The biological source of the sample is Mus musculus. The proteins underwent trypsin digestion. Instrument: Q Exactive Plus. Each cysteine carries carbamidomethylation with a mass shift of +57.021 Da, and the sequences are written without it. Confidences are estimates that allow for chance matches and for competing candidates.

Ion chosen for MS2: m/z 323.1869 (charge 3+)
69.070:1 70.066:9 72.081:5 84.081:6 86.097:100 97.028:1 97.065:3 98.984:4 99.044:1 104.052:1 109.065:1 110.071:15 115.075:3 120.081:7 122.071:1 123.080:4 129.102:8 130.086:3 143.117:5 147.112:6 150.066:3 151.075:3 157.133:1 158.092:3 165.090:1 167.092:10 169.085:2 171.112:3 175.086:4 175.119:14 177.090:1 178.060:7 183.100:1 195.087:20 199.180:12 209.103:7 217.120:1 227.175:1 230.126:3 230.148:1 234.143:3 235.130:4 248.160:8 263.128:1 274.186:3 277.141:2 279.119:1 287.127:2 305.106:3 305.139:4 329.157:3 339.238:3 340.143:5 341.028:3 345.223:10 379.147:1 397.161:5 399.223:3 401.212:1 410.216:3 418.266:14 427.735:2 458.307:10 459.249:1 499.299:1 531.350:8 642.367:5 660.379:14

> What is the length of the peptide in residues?
Number of residues: 8.

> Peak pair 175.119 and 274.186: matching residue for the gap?
The gap comes to 99.067. The residue that fits is valine (V), residue mass 99.068.

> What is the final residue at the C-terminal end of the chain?
Arginine, i.e. R.

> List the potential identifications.
LGHW(+15.99)LAVR 90%

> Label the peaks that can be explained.
72.081 = immonium V, 86.097 = immonium L/I, 110.071 = immonium H, 143.117 = a(2), 158.092 = y(1)-NH3, 167.092 = GH-CO internal, 171.112 = b(2), 175.119 = y(1), 195.087 = GH internal, 274.186 = y(2), 345.223 = y(3), 397.161 = GHW(+15.99) internal, 399.223 = y(6)^2, 427.735 = y(7)^2, 458.307 = y(4), 660.379 = y(5)

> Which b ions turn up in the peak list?
b2.

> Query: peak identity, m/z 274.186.
m/z 274.186: y(2), the last 2 residues (VR), charge 1+.

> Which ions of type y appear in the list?
y1, y2, y3, y4, y5, y6 and y7.